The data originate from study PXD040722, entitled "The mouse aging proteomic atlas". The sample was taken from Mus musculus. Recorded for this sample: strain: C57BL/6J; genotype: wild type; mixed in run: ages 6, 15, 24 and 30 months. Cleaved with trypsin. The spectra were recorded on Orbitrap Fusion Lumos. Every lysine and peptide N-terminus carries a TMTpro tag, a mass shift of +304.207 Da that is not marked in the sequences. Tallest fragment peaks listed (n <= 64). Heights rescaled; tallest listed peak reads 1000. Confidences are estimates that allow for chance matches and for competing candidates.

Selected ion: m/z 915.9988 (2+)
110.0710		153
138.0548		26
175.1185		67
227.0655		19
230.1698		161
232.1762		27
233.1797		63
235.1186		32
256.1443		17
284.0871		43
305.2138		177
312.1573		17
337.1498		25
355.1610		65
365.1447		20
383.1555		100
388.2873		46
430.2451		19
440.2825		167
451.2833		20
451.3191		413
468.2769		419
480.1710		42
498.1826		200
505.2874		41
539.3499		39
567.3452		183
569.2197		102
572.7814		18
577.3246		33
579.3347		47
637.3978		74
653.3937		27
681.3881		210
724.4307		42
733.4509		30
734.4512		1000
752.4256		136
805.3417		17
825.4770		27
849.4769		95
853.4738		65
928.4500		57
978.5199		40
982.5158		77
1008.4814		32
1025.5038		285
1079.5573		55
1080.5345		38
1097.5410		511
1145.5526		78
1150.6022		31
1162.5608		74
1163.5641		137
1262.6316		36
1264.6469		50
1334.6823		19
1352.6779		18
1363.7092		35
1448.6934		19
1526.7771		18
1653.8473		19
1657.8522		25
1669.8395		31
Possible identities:
1) YVNATEDPWK | near certain, 99%
Modifications: only the fixed ones
Chemical formula: C72[13C]14H129N15[15N]4O24
Matched intensity: 62%
Backbone bonds with an ion: 9 of 9
Protein's organism: Mus musculus
Observed mass: 1829.983 Da
Stretches of unproven order: none
Assignments: 305.2138 = intact tag, 440.2825 = a1, 451.3191 = y1, 468.2769 = b1, 539.3499 = a2, 567.3452 = b2, 637.3978 = y2, 653.3937 = a3, 681.3881 = b3, 724.4307 = a4, 734.4512 = y3, 752.4256 = b4, 825.4770 = a5, 849.4769 = y4, 853.4738 = b5, 978.5199 = y5, 982.5158 = b6, 1079.5573 = y6, 1097.5410 = b7, 1150.6022 = y7, 1264.6469 = y8, 1363.7092 = y9